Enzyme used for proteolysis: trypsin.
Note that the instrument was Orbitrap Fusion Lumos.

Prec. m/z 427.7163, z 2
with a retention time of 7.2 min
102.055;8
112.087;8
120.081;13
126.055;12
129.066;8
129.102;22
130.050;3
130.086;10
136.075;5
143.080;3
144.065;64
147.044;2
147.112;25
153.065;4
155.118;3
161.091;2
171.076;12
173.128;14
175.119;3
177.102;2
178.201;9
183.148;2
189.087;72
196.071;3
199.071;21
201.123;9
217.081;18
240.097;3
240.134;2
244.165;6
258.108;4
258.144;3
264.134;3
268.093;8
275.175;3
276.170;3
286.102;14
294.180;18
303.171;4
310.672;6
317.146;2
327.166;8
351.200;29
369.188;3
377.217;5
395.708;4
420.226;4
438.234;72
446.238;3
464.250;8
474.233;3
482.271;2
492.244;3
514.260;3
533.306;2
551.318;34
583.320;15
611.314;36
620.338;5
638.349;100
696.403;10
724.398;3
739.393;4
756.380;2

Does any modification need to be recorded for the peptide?
No reportable modification.

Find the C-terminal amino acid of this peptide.
The residue is lysine (K).

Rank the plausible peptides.
DTSLSGFK
Assignment confidence: 99%

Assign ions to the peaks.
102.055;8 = ?
112.087;8 = ?
120.081;13 = immonium F
126.055;12 = ?
129.066;8 = ?
129.102;22 = y(1)-18
130.050;3 = ?
130.086;10 = y(1)-17
136.075;5 = ?
143.080;3 = ?
144.065;64 = ?
147.044;2 = ?
147.112;25 = y(1)
153.065;4 = ?
155.118;3 = ?
161.091;2 = ?
171.076;12 = ?
173.128;14 = internal SL-28
175.119;3 = ?
177.102;2 = ?
178.201;9 = ?
183.148;2 = ?
189.087;72 = a(2)
196.071;3 = ?
199.071;21 = b(2)-18
201.123;9 = internal SL
217.081;18 = b(2)
240.097;3 = ?
240.134;2 = internal LSG-18
244.165;6 = ?
258.108;4 = ?
258.144;3 = internal LSG
264.134;3 = ?
268.093;8 = ?
275.175;3 = ?
276.170;3 = y(2)-18
286.102;14 = b(3)-18
294.180;18 = y(2)
303.171;4 = ?
310.672;6 = y(6)-18(2+)
317.146;2 = ?
327.166;8 = ?
351.200;29 = y(3)
369.188;3 = ?
377.217;5 = ?
395.708;4 = ?
420.226;4 = y(4)-18
438.234;72 = y(4)
446.238;3 = ?
464.250;8 = ?
474.233;3 = ?
482.271;2 = ?
492.244;3 = ?
514.260;3 = ?
533.306;2 = y(5)-18
551.318;34 = y(5)
583.320;15 = ?
611.314;36 = ?
620.338;5 = y(6)-18
638.349;100 = y(6)
696.403;10 = ?
724.398;3 = ?
739.393;4 = y(7)
756.380;2 = ?

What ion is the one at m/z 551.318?
Peak m/z 551.318 -> y(5): the last 5 residues (LSGFK), charge 1+.

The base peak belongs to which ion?
m/z 638.349: y(6), the last 6 residues (SLSGFK), charge 1+.

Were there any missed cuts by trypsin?
No site was missed.